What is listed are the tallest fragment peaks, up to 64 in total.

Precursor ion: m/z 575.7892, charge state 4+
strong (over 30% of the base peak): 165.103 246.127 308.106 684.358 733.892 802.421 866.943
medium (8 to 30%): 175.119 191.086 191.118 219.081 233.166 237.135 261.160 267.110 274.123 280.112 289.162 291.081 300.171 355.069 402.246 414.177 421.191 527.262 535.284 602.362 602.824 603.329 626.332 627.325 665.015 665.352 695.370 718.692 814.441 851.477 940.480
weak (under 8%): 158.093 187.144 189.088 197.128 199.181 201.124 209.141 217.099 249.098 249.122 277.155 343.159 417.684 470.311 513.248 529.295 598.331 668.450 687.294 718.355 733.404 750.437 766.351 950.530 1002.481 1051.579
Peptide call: FC[+57.0215]IFEHVYFSRPDSIIGGR
How sure: high
Modified residues: carbamidomethylation on C2
Precursor error: +3.0 ppm
Source protein: Amidophosphoribosyltransferase (purF, A1B911)
Location: 258-276
Species: Paracoccus denitrificans
Order not shown by the fragments: S10-R11, P12-D13, S14-I15
Annotated peaks: y(1) (175.119), y(3) (289.162), y(4) (402.246), y(6) (602.362), y(8) (814.441), y(10)^2 (529.295), y(11)^2 (602.824), y(12)^2 (684.358), y(13)^2 (733.892), y(14)^2 (802.421), y(14)^3 (535.284), y(15)^2 (866.943), y(16)^2 (940.480), y(16)^3 (627.325), y(17)^3 (665.015), y(18)^3 (718.355), b(2) (308.106), b(3) (421.191), b(6)^2 (417.684), y(1)-17 (158.093), a(2) (280.112), internal SI (201.124), internal HV-28 (209.141), internal IF-28 (233.166), internal HV (237.135), internal C[+57.0215]I-28 (246.127), internal EH-18 (249.098), internal IF (261.160), internal EH (267.110), internal C[+57.0215]I (274.123), internal FEH (414.177), internal FEHV (513.248), internal IFEH (527.262), y(11)^2 M+1 (603.329), y(17)^3 M+1 (665.352)

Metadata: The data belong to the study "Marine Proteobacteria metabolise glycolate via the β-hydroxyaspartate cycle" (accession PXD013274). The sample was prepared from Paracoccus denitrificans PD1222. Sample details: strain: PD1222; material: cells; time: mid-exponential phase; extract: SDS lysate, tryptic peptides (SP3). Digest: trypsin. Instrument: Q Exactive.